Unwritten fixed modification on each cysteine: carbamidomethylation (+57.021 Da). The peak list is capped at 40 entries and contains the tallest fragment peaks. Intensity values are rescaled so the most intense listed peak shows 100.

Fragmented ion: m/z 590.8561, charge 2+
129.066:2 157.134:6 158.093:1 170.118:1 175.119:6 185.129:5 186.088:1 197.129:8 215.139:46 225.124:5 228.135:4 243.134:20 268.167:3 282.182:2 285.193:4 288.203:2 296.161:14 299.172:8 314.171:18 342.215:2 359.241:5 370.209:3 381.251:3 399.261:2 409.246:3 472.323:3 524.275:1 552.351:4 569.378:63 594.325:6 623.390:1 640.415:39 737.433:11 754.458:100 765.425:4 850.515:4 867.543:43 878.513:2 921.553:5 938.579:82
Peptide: EIALNAPIALR
Match confidence: secure
Molecular formula: C53H93N15O15
Intensity explained: 96%
Bond coverage: 9 of 10
Organism: Trichoplusia ni
Measured neutral mass: 1179.698 Da
Explained peaks: 157.134 -> internal IA-CO, 158.093 -> y1-NH3, 175.119 -> y1, 185.129 -> internal IA, 186.088 -> internal NA, 215.139 -> a2, 225.124 -> b2-H2O, 228.135 -> internal LN, 243.134 -> b2, 282.182 -> internal API, 285.193 -> y5++, 288.203 -> y2, 296.161 -> b3-H2O, 299.172 -> internal ALN, 314.171 -> b3, 342.215 -> y3-NH3, 359.241 -> y3, 370.209 -> internal ALNA, 409.246 -> b4-H2O, 472.323 -> y4, 524.275 -> b5-NH3, 552.351 -> y5-NH3, 569.378 -> y5, 594.325 -> b6-H2O, 623.390 -> y6-NH3, 640.415 -> y6, 737.433 -> y7-NH3, 754.458 -> y7, 850.515 -> y8-NH3, 867.543 -> y8, 921.553 -> y9-NH3, 938.579 -> y9

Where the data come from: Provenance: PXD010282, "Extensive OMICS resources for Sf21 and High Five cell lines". The study covers Spodoptera frugiperda and Trichoplusia ni. Sample details: strain: High Five; material: cells; extract: tryptic peptides, high pH reversed-phase prefractionated; method: MaxQuant Andromeda peak list, HCD FTMS. Enzyme used for proteolysis: trypsin. Note that fragments of known charge are reported as if singly charged.